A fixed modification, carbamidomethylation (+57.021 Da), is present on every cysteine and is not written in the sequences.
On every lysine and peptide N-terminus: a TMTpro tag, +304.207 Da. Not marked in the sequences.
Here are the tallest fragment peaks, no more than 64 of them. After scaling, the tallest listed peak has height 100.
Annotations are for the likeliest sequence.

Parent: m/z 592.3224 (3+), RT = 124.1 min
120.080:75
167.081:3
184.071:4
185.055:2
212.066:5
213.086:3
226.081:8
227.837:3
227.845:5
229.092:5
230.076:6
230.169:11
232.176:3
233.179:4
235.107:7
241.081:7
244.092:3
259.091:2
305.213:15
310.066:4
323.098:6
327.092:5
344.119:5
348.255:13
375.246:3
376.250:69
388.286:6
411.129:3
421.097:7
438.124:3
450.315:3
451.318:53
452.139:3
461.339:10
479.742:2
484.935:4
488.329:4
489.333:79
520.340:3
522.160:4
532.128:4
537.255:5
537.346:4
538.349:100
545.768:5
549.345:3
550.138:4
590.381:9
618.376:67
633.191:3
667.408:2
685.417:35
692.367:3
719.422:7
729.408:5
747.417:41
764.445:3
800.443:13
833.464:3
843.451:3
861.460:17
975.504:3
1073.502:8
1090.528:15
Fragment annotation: 120.080 (imm. F); 226.081 (int. EN-H2O); 229.092 (int. NN); 230.076 (int. NN[Deamidated]); 235.107 (int. FS); 241.081 (int. EE-H2O); 244.092 (int. EN); 259.091 (int. EE); 305.213 (intact tag); 344.119 (int. NNN[Deamidated]); 348.255 (a1); 376.250 (b1); 451.318 (y1); 461.339 (a2); 489.333 (b2); 520.340 (y2-H2O); 538.349 (y2); 590.381 (a3); 618.376 (b3); 667.408 (y3-H2O); 685.417 (y3); 719.422 (a4); 729.408 (b4-H2O); 747.417 (b4); 800.443 (y4); 833.464 (a5); 843.451 (b5-H2O); 861.460 (b5); 975.504 (b6); 1073.502 (b7-NH3); 1090.528 (b7)
Putative peptide: AIEENNN[Deamidated]FSK
Estimated probability: 0.90
Other contenders: ALEENNN[Deamidated]FSK [0.10]
Mass alone cannot separate the I and L versions.
Precursor mass error: +3.3 ppm

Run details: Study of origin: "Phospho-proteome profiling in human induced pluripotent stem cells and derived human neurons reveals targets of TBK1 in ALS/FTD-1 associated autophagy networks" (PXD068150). The material is from Homo sapiens. Sample conditions: method: TMTpro 18-plex, Orbitrap HCD MS2. The peptides result from digestion with trypsin. Dissociation method: HCD.